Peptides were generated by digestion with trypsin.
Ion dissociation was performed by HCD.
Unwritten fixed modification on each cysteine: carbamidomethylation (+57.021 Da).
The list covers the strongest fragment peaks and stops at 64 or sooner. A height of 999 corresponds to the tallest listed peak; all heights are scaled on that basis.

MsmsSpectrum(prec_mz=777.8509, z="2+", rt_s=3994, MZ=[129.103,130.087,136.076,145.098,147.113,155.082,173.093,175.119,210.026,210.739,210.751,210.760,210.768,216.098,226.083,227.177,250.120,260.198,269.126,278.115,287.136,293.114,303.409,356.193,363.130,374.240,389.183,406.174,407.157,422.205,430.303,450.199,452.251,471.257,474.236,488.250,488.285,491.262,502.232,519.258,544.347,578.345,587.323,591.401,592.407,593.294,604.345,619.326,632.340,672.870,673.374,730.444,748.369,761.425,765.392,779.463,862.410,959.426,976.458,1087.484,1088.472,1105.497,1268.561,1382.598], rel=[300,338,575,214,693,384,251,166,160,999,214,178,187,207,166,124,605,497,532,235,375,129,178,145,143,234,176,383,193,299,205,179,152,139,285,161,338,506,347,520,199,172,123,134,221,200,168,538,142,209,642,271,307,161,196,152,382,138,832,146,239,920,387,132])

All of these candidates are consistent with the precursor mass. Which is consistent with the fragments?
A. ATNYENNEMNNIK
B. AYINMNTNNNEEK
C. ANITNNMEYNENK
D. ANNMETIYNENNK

It is A, ATNYENNEMNNIK. Count the b and y ions that match: 14 for A, 1 for B, 1 for C and 1 for D.

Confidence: firm
Annotation: 1105.497: y9, 976.458: y8, 147.113: y1, 250.120: internal NY-CO, 136.076: imm Y, 619.326: y5, 269.126: b3-H2O, 260.198: y2, 1268.561: y10, 155.082: b2-H2O, 862.410: y7, 287.136: b3, 488.285: y4, 130.087: y1-NH3, 748.369: y6, 129.103: y1-H2O, 422.205: a4, 173.093: b2, 1088.472: y9-NH3, 278.115: internal NY, 374.240: y3, 145.098: a2, 216.098: internal TN, 407.157: internal NYE, 450.199: b4, 1087.484: y9-H2O, 471.257: y4-NH3, 959.426: y8-NH3, 1382.598: y11, 293.114: internal YE